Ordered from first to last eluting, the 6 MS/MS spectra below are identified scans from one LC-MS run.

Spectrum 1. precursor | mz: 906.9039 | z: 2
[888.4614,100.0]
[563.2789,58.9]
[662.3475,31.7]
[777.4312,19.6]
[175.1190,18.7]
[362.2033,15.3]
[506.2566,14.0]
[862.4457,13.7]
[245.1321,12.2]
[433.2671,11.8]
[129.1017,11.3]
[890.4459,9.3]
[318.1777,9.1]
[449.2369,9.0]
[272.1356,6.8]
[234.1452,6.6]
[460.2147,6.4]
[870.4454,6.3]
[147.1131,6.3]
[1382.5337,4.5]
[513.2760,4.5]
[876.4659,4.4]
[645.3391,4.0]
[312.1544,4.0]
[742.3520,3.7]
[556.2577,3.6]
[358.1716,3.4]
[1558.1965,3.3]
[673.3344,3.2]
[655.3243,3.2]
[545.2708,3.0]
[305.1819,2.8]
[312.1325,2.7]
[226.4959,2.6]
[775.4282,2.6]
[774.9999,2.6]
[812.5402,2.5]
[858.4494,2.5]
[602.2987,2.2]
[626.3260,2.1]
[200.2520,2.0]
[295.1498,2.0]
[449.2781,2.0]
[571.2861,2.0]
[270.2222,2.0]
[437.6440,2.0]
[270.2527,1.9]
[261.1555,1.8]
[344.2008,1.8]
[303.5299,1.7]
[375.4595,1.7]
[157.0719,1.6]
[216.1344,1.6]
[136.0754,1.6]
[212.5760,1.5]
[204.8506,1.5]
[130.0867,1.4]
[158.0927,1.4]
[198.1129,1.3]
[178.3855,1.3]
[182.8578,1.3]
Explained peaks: 147.1131: y1 | 261.1555: y2 | 318.1777: y3 | 358.1716: b4 | 1382.5337: b14 | 129.1017: y1-H2O | 130.0867: y1-NH3 | 136.0754: imm. Y
Best match: KGGDNSTGDNDASYLGNK
Chance of being right: 90%

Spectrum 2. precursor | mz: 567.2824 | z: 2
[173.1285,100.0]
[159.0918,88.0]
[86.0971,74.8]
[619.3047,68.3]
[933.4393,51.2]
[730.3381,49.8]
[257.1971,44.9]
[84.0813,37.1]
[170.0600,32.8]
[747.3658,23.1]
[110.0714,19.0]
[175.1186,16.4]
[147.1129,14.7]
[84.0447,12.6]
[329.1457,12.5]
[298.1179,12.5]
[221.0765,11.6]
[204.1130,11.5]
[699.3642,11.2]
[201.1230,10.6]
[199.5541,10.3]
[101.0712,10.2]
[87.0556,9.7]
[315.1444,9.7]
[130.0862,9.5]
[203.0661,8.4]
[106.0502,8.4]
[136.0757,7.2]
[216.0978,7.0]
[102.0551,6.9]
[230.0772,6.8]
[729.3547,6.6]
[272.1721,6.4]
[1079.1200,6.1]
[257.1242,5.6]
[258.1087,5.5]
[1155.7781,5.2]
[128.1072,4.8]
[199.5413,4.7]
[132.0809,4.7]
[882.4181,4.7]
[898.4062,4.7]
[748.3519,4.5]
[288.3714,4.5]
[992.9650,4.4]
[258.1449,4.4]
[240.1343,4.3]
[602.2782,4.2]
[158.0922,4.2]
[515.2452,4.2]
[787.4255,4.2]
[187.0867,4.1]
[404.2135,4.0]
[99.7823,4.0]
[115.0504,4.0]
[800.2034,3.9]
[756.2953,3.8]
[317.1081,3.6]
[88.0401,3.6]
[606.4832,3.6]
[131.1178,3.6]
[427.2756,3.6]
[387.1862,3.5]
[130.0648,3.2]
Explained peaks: 147.1129: y1 | 404.2135: y3 | 619.3047: y5 | 747.3658: y6 | 933.4393: y7 | 201.1230: b2 | 130.0862: y1-NH3 | 258.1449: y2-H2O | 387.1862: y3-NH3 | 515.2452: y4-NH3 | 602.2782: y5-NH3 | 729.3547: y6-H2O | 173.1285: a2 | 216.0978: internal QS | 257.1242: internal QQ | 258.1087: internal QE | 315.1444: internal WQ | 84.0447: imm. E-H2O | 84.0813: imm. K-NH3 | 86.0971: imm. L/I | 101.0712: imm. Q | 102.0551: imm. E | 159.0918: imm. W
Best match: SIWQSQQEK
Chance of being right: 99%

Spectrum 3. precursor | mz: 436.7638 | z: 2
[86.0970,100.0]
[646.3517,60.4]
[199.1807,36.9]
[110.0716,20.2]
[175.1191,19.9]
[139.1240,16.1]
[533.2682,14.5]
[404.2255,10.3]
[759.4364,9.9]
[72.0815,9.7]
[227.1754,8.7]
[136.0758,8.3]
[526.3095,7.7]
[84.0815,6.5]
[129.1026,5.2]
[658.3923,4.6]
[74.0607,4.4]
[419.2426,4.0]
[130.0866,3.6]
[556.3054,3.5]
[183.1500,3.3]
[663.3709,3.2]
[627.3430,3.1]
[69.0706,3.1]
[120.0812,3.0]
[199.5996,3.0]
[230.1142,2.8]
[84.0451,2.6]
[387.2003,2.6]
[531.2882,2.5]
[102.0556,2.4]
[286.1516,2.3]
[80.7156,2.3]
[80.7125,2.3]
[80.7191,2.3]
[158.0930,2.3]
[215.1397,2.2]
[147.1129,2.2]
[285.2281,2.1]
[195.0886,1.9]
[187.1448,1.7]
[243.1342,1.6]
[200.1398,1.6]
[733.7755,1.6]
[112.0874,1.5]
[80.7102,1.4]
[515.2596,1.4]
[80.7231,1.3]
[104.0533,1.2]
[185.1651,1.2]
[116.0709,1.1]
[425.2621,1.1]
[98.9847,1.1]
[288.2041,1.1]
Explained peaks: 175.1191: y1 | 404.2255: y3 | 533.2682: y4 | 646.3517: y5 | 759.4364: y6 | 227.1754: b2 | 158.0930: y1-NH3 | 286.1516: y2-NH3 | 387.2003: y3-NH3 | 515.2596: y4-H2O | 199.1807: a2 | 215.1397: internal LE-CO | 230.1142: internal TQ | 243.1342: internal LE | 74.0607: imm. T | 84.0451: imm. E-H2O | 86.0970: imm. L/I | 102.0556: imm. E | 112.0874: imm. R-NH3
Best match: IILETQR
Chance of being right: 99%

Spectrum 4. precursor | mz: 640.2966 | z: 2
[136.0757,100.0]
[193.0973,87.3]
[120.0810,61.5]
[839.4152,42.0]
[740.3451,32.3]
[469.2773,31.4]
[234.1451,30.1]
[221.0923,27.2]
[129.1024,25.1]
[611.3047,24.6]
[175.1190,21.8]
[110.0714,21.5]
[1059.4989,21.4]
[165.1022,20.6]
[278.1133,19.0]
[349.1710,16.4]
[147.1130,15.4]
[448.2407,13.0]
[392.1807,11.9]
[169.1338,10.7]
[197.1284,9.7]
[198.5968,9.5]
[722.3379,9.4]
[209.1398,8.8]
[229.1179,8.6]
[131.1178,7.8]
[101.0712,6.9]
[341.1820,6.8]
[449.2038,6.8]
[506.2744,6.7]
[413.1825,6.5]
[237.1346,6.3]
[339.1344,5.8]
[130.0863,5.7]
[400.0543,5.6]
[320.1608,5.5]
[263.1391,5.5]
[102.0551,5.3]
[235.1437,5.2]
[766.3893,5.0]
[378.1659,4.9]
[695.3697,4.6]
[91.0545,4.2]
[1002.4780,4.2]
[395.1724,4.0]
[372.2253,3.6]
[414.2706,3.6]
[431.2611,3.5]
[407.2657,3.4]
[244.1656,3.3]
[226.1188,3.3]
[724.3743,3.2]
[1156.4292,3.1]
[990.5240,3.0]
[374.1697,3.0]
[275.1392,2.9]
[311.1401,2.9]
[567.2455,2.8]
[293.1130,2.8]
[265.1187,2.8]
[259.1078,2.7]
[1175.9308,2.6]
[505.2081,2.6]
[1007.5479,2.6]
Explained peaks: 147.1130: y1 | 234.1451: y2 | 349.1710: y3 | 448.2407: y4 | 611.3047: y5 | 740.3451: y6 | 839.4152: y7 | 1002.4780: y8 | 1059.4989: y9 | 221.0923: b2 | 278.1133: b3 | 129.1024: y1-H2O | 130.0863: y1-NH3 | 722.3379: y6-H2O | 193.0973: a2 | 229.1179: internal VE | 235.1437: internal YV-CO | 263.1391: internal YV | 265.1187: internal EY-CO | 293.1130: internal EY | 320.1608: internal GYV | 374.1697: internal YVE-H2O | 378.1659: internal YVD | 392.1807: internal YVE | 449.2038: internal GYVE | 102.0551: imm. E | 136.0757: imm. Y
Best match: GYGYVEYVDSK
Chance of being right: 99%

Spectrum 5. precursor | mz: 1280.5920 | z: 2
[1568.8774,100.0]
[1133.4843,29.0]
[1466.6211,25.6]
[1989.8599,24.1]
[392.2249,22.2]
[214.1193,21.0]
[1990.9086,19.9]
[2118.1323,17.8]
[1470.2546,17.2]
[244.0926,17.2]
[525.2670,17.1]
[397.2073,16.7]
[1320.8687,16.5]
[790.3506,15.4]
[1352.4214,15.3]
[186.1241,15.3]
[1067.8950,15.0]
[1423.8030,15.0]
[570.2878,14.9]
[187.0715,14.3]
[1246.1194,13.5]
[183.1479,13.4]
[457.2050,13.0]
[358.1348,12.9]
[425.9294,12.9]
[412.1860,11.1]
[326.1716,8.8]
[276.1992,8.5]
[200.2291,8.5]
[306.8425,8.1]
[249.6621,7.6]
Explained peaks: 790.3506: y6 | 1133.4843: y9 | 1466.6211: y11 | 1990.9086: y16 | 214.1193: b2 | 457.2050: b5 | 570.2878: b6 | 186.1241: a2 | 244.0926: internal DAG | 326.1716: internal PID | 397.2073: internal PIDA | 525.2670: internal PIDAQ
Best match: NVDAGIPIDAQWFDIDYMDAYK
Chance of being right: 90%

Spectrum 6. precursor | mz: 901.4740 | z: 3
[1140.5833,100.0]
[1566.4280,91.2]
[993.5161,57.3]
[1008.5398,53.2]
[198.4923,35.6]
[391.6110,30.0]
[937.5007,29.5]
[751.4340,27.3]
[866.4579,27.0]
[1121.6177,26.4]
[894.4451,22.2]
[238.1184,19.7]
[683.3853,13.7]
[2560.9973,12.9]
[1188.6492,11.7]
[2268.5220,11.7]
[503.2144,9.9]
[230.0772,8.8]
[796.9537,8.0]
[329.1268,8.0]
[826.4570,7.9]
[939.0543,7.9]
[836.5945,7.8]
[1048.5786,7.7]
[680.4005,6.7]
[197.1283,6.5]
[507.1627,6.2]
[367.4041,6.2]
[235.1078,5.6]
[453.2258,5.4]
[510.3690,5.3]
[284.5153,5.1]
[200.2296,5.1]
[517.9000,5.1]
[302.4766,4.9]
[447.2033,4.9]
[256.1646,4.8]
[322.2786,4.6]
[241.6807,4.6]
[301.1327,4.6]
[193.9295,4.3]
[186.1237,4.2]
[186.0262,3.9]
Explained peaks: 680.4005: y6 | 751.4340: y7 | 866.4579: y8 | 937.5007: y9 | 1008.5398: y10 | 1121.6177: y11 | 230.0772: b2 | 894.4451: b8 | 993.5161: b9 | 1140.5833: b10 | 197.1283: internal VP | 256.1646: internal LAA | 329.1268: internal PAC(+57.02) | 453.2258: internal PFHA
Best match: DNVPFHAIVFPAC(+57.02)LLAADAGYTLVK
Chance of being right: 90%

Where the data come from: Origin (species): Schistosoma mansoni. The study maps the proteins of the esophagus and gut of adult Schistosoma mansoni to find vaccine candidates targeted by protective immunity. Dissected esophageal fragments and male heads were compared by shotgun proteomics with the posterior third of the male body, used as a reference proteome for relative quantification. Sample details: material: esophageal fragment; time: adult, 45 days after mouse infection. Proteolytic enzyme: trypsin.